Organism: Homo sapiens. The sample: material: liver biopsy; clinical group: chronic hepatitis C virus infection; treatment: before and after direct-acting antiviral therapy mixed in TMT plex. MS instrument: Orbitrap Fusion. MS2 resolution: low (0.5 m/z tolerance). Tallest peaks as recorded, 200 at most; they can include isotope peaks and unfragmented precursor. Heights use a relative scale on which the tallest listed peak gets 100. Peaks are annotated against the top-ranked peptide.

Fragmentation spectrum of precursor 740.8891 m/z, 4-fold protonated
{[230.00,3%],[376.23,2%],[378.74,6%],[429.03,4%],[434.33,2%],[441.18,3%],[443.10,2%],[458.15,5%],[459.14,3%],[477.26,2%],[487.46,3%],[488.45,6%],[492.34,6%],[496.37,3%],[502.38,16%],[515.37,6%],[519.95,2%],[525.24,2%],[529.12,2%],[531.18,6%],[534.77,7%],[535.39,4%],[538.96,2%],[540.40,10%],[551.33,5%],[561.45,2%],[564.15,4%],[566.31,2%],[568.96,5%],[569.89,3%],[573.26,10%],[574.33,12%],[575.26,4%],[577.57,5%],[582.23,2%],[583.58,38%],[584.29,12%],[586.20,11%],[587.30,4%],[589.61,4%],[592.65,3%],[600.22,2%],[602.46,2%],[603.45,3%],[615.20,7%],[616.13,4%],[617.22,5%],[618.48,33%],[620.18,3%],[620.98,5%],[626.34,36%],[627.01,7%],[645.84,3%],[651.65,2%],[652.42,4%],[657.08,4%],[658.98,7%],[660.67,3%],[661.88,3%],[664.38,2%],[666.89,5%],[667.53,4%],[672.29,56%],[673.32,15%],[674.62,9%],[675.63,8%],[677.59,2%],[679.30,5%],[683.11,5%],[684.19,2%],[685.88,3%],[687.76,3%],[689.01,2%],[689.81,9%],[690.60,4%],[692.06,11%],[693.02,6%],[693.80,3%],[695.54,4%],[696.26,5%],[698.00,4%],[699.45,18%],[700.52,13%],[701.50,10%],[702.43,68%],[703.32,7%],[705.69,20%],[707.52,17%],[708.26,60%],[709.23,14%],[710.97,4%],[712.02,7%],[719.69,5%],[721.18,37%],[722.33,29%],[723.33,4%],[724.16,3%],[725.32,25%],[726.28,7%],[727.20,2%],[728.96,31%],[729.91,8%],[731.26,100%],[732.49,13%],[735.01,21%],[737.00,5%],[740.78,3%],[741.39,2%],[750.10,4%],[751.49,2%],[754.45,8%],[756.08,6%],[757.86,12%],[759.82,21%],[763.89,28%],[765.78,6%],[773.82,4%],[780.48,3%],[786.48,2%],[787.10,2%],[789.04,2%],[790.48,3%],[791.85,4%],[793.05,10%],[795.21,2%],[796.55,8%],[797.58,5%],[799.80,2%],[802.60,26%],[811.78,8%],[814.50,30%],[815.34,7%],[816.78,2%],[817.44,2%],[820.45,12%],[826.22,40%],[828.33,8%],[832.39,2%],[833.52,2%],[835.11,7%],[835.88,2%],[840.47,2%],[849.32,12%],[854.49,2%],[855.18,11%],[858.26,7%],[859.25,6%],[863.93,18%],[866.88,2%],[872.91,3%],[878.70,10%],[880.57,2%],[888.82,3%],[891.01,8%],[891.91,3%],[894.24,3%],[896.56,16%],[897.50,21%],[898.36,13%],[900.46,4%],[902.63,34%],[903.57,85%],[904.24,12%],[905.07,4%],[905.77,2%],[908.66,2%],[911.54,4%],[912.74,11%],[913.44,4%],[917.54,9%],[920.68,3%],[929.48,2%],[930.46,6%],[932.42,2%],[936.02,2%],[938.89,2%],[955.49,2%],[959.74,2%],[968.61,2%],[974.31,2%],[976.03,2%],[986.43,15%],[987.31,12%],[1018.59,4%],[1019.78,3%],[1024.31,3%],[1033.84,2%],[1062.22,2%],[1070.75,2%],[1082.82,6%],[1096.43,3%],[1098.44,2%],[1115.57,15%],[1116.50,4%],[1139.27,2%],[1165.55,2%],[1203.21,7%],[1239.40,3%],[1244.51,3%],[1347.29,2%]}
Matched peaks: [(586.20, "y5"), (699.45, "y6"), (986.43, "y9"), (1115.57, "y10"), (757.86, "y13^2+"), (814.50, "y14^2+"), (763.89, "y17^3+"), (672.29, "b4"), (573.26, "b10^3+"), (896.56, "b19^3+"), (917.54, "y16-H3PO4^2+"), (731.26, "y17-H3PO4^3+"), (618.48, "b7-H3PO4^2+"), (626.34, "b12-H3PO4^3+"), (826.22, "b18-H3PO4^3+"), (583.58, "b11-H3PO4^3+ or b6^2+"), (587.30, "y5 M+1"), (673.32, "b4 M+1"), (987.31, "y9 M+1"), (1116.50, "y10 M+1")]
Candidate: [TMT6plex]-AQQDK[TMT6plex]HS[Phospho]LRNEEGTELQAIVR
Probability correct: 99%
PTMs: a TMT 6/10/11-plex tag on the N-terminus, a TMT 6/10/11-plex tag on K5 and phosphorylation on S7 | Elemental formula: C116[13C]8H209N36[15N]2O43P | Calculated monoisotopic mass: 2959.5282 Da | Matched intensity: 28% | Observed mass: 2959.527 Da